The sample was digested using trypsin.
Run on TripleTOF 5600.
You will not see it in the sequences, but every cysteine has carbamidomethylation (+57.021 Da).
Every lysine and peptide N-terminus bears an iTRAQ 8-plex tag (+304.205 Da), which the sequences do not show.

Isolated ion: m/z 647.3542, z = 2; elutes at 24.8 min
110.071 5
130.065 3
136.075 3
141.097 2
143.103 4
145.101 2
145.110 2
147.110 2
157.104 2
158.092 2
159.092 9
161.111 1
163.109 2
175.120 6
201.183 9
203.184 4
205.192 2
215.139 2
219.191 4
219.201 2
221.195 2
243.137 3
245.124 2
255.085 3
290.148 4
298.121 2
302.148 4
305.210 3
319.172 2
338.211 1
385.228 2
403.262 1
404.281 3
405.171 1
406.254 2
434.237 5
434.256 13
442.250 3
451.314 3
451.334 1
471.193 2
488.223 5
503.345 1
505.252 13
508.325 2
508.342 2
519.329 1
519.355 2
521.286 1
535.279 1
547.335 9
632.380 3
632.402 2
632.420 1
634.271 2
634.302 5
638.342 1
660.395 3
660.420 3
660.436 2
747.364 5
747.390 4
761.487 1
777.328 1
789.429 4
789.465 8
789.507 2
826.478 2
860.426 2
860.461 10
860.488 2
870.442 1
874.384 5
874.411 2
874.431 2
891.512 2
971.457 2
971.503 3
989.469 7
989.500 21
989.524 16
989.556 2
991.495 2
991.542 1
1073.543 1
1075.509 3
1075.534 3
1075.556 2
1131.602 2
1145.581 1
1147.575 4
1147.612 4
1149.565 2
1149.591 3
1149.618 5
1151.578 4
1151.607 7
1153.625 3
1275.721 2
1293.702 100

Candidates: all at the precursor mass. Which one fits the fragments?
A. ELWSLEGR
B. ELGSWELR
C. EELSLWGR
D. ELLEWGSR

D; ELLEWGSR. Count of matched b and y ions: 5 for A, 5 for B, 3 for C and 10 for D.

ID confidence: 99%
Peak identities:
precursor+ 1293.702
y(4)+ 505.252
b(1)+ 434.256
y(7)+ 860.461
b(2)+ 547.335
Imm-W 159.092
b(4)+ 789.465
y(1)+ 175.120
y(5)+ 634.302
y(4)-NH3+ 488.223
y(6)+ 747.390
y(3)-NH3+ 302.148
b(3)+ 660.420
y(1)-NH3+ 158.092
y(2)-NH3+ 245.124
y(3)+ 319.172
a(1)+ 406.254
precursor-H2O++ 638.342
a(3)+ 632.420